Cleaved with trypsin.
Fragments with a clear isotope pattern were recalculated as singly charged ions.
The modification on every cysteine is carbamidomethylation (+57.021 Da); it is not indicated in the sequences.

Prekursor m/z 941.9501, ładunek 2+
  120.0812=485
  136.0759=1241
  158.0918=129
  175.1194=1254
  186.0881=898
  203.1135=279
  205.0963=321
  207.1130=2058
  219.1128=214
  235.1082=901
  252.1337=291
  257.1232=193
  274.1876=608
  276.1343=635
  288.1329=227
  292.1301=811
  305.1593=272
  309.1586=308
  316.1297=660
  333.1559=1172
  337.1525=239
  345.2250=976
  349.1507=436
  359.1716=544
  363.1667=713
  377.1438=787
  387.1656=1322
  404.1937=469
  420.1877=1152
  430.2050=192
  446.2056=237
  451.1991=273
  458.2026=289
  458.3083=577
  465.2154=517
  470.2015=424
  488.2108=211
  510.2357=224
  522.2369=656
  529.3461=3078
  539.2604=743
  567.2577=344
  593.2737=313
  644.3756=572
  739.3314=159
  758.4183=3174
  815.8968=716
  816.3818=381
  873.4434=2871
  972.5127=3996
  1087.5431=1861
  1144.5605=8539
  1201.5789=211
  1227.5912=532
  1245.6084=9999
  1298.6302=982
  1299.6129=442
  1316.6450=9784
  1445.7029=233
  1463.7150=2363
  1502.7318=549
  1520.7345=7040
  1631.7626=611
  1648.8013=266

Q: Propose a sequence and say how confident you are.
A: AYQGFATGDVDNDALAVR, probability 0.99

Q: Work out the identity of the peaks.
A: 1245.6084 = y12, 1316.6450 = y13, 1144.5605 = y11, 1520.7345 = y15, 972.5127 = y9, 758.4183 = y7, 529.3461 = y5, 873.4434 = y8, 1463.7150 = y14, 207.1130 = a2, 1087.5431 = y10, 175.1194 = y1, 136.0759 = immonium Y, 333.1559 = int QGF, 420.1877 = b4, 1298.6302 = y13-H2O, 345.2250 = y3, 235.1082 = b2, 186.0881 = int QG, 292.1301 = int YQ, 539.2604 = a5, 815.8968 = y16-H2O++, 363.1667 = b3, 276.1343 = int GFA, 1631.7626 = y16-NH3, 274.1876 = y2, 458.3083 = y4, 644.3756 = y6, 1502.7318 = y15-H2O, 1227.5912 = y12-H2O, 120.0812 = immonium F, 404.1937 = int QGFA, 1299.6129 = y13-NH3, 349.1507 = int YQG, 816.3818 = y16-NH3++, 567.2577 = b5, 205.0963 = int GF, 1648.8013 = y16, 1445.7029 = y14-H2O, 219.1128 = int FA, 158.0918 = y1-NH3